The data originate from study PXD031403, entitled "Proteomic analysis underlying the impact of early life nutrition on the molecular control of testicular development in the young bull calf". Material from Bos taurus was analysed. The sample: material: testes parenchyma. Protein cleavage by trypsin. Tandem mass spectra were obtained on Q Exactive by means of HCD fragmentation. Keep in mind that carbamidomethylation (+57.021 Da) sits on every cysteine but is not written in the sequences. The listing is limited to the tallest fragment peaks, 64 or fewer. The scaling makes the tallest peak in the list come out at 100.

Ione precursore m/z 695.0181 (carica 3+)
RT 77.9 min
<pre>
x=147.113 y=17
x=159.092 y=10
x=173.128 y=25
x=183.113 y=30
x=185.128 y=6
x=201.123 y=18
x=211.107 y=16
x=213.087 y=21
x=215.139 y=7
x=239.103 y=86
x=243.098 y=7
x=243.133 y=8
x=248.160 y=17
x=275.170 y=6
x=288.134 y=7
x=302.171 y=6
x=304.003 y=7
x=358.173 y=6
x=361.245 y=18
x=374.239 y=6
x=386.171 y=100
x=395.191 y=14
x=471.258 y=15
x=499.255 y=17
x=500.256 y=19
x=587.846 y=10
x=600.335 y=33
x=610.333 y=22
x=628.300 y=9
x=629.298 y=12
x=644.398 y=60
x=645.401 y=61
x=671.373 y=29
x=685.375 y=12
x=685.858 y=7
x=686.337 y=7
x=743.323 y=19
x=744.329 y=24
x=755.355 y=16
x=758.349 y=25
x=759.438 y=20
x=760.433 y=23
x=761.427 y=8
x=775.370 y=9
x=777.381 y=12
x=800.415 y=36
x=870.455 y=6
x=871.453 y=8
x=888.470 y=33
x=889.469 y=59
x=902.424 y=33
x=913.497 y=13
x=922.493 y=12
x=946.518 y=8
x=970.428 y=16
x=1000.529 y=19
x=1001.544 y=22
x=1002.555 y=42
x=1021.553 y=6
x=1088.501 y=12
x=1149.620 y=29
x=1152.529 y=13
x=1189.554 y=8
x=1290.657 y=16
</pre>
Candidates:
#1 CPSVSVGAPDLSLEAPEGGIK (prob. 0.90)
Modified residues: only the fixed ones; Molecular formula: C89H147N23O32S; Theoretical neutral mass: 2082.0303 Da; Precursor mass error: +1.0 ppm; Intensity explained: 16%; Backbone bonds with an ion: 9 of 20; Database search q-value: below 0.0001; Source protein: AHNAK nucleoprotein (AHNAK, A0A3Q1NE82); Residues: 5124-5144; Species: Bos taurus; Precursor neutral mass: 2082.032 Da
Fragment assignments: y8 800.415, y6 600.335, y7 671.373, b8 758.349, y10 1000.529, y1 147.113, b10 970.428, y9 913.497, b12-H2O 1152.529, y4 374.239
Likely also present: SLTWFYTTDQK (2+), giving b2 201.123, y2 275.170, b3 302.171, y6 755.355, y7 902.424, y8 1088.501, y9 1189.554